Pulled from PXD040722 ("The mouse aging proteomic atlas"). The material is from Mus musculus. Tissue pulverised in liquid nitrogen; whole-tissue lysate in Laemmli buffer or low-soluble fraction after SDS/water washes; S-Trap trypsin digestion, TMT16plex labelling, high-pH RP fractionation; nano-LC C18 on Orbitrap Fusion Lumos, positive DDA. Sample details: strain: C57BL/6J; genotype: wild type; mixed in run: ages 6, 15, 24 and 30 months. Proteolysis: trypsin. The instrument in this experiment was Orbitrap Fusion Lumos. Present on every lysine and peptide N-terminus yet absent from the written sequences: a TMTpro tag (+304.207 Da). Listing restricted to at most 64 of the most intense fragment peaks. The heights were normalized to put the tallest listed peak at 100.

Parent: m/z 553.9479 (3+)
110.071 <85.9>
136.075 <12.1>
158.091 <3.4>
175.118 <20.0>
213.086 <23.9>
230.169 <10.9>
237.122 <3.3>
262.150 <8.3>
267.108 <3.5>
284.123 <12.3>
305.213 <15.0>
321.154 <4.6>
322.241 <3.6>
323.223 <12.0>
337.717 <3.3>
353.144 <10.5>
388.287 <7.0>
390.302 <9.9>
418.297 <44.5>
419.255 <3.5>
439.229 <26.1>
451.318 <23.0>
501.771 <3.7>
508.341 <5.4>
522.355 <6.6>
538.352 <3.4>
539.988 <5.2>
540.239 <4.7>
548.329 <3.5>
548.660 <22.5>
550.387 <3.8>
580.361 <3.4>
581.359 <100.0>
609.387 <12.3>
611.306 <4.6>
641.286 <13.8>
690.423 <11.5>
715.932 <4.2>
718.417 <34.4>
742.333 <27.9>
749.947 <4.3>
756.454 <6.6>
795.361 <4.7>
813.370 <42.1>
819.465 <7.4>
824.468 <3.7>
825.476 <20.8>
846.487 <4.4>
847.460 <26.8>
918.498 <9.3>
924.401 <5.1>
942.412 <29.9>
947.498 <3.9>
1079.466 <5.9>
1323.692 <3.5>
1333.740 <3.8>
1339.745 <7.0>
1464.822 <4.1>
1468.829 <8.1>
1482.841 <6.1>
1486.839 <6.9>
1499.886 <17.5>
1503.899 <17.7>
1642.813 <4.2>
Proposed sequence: LYHEATSDTYR
Probability: 0.99
Could also be: nothing close
Mods: only the fixed ones
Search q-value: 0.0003
Taxon: Mus musculus
Fragment annotation: 110.071 = imm H, 136.075 = imm Y, 158.091 = y1-NH3, 175.118 = y1, 267.108 = HE internal, 305.213 = whole tag, 390.302 = a1, 418.297 = b1, 439.229 = y3, 540.239 = y9 2+, 581.359 = b2, 611.306 = b8 2+, 641.286 = y5, 690.423 = a3, 718.417 = b3, 742.333 = y6, 795.361 = y7-H2O, 813.370 = y7, 819.465 = a4, 847.460 = b4, 918.498 = b5, 924.401 = y8-H2O, 942.412 = y8, 1079.466 = y9